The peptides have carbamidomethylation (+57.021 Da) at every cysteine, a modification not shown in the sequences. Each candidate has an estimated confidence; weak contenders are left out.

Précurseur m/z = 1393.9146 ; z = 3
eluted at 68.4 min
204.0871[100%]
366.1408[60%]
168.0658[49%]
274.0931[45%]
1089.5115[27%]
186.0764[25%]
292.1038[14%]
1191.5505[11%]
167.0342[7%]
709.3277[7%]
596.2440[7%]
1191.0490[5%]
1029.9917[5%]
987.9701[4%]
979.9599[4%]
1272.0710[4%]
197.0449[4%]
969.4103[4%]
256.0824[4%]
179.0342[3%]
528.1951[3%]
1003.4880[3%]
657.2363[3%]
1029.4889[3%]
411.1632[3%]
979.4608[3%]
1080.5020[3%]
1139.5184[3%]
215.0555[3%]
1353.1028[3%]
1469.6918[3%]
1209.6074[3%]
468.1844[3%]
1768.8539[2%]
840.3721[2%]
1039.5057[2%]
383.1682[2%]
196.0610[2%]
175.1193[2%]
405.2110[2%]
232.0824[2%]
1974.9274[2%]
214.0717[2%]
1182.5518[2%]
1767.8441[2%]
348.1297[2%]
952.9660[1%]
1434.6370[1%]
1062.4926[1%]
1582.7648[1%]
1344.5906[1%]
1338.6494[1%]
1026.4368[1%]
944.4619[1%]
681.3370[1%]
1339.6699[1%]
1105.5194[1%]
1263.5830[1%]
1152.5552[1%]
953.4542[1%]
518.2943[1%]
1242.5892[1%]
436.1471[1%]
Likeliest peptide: GDTHGQIMEGLGFN(+2204.77)LTER, 90%
Molecular formula: C167H267N31O90S
Calculated monoisotopic mass: 4178.6990 Da
Precursor error: +5.5 ppm
Backbone bonds with an ion: 11 of 17
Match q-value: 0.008
Source protein: Alpha-1-antitrypsin (LOC113909083, A0A6P9FKJ0)
Residues: 97-114
Measured neutral mass: 4178.722 Da
Order taken from the database: G1-H4, G12-N14, T16-E17
Peaks accounted for:
168.0658 → HexNAc-2H2O
175.1193 → y1
186.0764 → HexNAc-H2O
204.0871 → HexNAc
274.0931 → NeuAc-H2O
292.1038 → NeuAc
366.1408 → HexHexNAc
383.1682 → a4
405.2110 → y3
411.1632 → b4
468.1844 → b5
518.2943 → y4
528.1951 → Hex2HexNAc
596.2440 → b6
657.2363 → HexHexNAcNeuAc
681.3370 → a7
709.3277 → b7
840.3721 → b8
969.4103 → b9
987.9701 → Y0^2+
1026.4368 → b10
1089.5115 → Y1^2+
1139.5184 → b11
1191.0490 → Y2^2+
1191.5505 → Y2^2+ isotope
1272.0710 → Y3^2+
1353.1028 → Y4^2+
1974.9274 → Y0

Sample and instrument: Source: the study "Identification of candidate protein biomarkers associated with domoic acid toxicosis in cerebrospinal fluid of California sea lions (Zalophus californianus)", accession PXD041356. Source organism: Zalophus californianus. Recorded for this sample: material: cerebrospinal fluid; setting: stranded animals in rehabilitation, collected post-mortem. Digestion: trypsin. Instrument = Orbitrap Fusion Lumos.